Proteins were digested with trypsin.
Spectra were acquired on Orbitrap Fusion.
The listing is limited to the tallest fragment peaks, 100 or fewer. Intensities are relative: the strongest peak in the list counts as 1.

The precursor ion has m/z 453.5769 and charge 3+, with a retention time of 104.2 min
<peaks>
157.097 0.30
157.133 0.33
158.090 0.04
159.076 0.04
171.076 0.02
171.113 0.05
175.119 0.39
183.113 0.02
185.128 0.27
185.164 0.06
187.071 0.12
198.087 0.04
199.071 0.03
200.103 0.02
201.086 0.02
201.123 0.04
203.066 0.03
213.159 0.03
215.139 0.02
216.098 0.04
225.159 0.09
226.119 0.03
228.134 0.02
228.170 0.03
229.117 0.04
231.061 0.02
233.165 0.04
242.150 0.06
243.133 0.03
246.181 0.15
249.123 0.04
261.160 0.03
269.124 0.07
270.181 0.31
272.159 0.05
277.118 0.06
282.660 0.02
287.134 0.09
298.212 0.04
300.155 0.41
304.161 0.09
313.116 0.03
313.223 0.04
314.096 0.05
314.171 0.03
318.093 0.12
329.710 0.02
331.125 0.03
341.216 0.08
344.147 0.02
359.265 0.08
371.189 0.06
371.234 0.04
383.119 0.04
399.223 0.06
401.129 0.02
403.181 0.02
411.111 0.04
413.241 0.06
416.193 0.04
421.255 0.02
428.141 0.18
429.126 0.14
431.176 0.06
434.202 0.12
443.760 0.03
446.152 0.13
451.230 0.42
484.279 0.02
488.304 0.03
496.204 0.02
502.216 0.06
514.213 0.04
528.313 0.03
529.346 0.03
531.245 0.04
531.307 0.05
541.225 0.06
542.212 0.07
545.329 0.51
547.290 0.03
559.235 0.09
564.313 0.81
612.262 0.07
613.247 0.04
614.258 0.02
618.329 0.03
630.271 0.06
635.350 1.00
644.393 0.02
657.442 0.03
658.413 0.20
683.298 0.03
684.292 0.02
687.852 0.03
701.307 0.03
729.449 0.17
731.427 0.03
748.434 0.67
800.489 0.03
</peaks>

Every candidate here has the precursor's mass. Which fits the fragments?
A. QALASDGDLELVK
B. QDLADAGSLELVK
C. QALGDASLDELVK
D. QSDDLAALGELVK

Answer: D
Matched fragment ions of the b and y series: 4 for A, 3 for B, 4 for C and 14 for D.

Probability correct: 0.99
Peak annotations: 545.33 [y5], 300.16 [DLA internal], 658.41 [y6], 428.14 [b4-H2O], 729.45 [y7], 246.18 [y2], 429.13 [b4-NH3], 446.15 [b4], 318.09 [SDD internal], 559.24 [b5], 359.27 [y3], 612.26 [b6-H2O], 542.21 [b5-NH3], 242.15 [ALG internal], 630.27 [b6], 541.23 [b5-H2O], 399.22 [GELV internal], 413.24 [LGEL internal], 371.19 [DLAA internal], 431.18 [SDDL internal], 314.10 [b3-NH3], 198.09 [b2-H2O], 613.25 [b6-NH3], 216.10 [b2], 800.49 [y8], 331.13 [b3], 488.30 [y4], 701.31 [b7], 313.12 [b3-H2O], 683.30 [b7-H2O], 199.07 [b2-NH3], 228.17 [y2-H2O], 329.71 [y6(2+)], 344.15 [DDL internal]
Another precursor seems to contribute: GVLALFER (2+), giving 157.10 [b2], 175.12 [y1], 270.18 [b3], 304.16 [y2], 341.22 [b4], 451.23 [y3], 564.31 [y4], 635.35 [y5], 748.43 [y6]